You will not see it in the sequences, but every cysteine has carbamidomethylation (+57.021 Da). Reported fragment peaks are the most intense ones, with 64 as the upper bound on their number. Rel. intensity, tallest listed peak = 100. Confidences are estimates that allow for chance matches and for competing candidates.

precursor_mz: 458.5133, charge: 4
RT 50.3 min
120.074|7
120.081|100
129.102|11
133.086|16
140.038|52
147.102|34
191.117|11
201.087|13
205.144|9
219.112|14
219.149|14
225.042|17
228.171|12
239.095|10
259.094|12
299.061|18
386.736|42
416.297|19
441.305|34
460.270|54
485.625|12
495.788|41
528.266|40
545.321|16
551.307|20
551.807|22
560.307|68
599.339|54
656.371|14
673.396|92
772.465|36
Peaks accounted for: 416.297 (y3+ +LRK); 673.396 (y5+ +QE); 772.465 (y6+ +V); 386.736 (y6++); 460.270 (y7++ +F); 495.788 (y8++ +A); 560.307 (y9++ +E); 228.171 (b2+ +VK); 599.339 (b5+ +EEI); 129.102 (y1-H2O+); 656.371 (y5-NH3+); 551.307 (y9-H2O++); 191.117 (internal-AF-CO); 201.087 (internal-EA); 219.112 (internal-AF); 259.094 (internal-EE); 120.081 (imm. F); 551.807 (y9-H2O++ isotope)
Call: VKEEIIEAFVQELRK
Assignment confidence: very strong, 99%
Competing matches: none found
PTMs: none
Chemical formula: C83H139N21O25
Monoisotopic mass: 1830.0251 Da
Precursor error: -0.5 ppm
Bond coverage: 8 of 14
Measured neutral mass: 1830.024 Da

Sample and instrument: Derived from Homo sapiens. Protease for the digest: trypsin. Fragment spectra were generated by HCD and measured on Q Exactive.